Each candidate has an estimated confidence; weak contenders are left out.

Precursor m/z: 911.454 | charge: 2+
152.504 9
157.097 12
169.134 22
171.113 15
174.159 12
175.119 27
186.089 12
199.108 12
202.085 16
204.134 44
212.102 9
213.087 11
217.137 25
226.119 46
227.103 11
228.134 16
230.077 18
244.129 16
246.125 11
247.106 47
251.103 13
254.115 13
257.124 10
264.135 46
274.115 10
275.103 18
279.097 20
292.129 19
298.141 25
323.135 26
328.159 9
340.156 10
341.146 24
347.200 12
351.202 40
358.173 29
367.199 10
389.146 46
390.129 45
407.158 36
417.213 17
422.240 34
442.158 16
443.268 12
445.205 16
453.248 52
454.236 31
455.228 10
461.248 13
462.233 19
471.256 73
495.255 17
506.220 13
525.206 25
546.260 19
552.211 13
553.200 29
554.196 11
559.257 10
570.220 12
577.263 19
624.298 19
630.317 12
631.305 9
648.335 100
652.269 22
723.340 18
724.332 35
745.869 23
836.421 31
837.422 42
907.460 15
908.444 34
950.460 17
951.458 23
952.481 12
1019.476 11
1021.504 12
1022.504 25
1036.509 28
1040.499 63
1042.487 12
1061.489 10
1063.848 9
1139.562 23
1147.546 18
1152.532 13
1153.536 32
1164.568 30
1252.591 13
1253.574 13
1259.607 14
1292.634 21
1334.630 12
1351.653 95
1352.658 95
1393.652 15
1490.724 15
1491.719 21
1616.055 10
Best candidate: NDKLPDVPTFAEQGYK - firm, 99%
Calculated monoisotopic mass: 1820.8945 Da | Explained intensity: 23% | Bonds covered: 8 of 15 | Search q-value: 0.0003 | Taxon: Cupriavidus metallidurans | Neutral mass: 1820.893 Da | Residues whose order the peaks leave open: N1-D2, P5-D6, P8-A11, G14-K16
What each peak is: y12 M+1 at 1352.658, y12 at 1351.653, b4 at 471.256, y9 at 1040.499, b4-H2O at 453.248, b3 at 358.173, b3-NH3 at 341.146, y10 at 1139.562, y5 at 624.298, b2 at 230.077, y4 at 495.255, internal PTFA at 417.213, y12-NH3 at 1334.630, y3 at 367.199
Likely interfering peptide: QYDYVMANSTPEAFGK (2+, m/z 910.91): y2 at 204.134, b2 at 292.129, y3 at 351.202, b3 at 407.158, y4 at 422.240, b4 at 570.220, y6 at 648.335, y9 at 950.460, y11 at 1152.532

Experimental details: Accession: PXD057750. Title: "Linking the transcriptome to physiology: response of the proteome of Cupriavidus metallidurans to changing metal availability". Sample origin: Cupriavidus metallidurans CH34. Sample details: medium: Tris-buffered mineral salt medium with sodium gluconate. Enzyme: trypsin. The peptide ions were fragmented by HCD; the mass spectrometer was Orbitrap Exploris 480.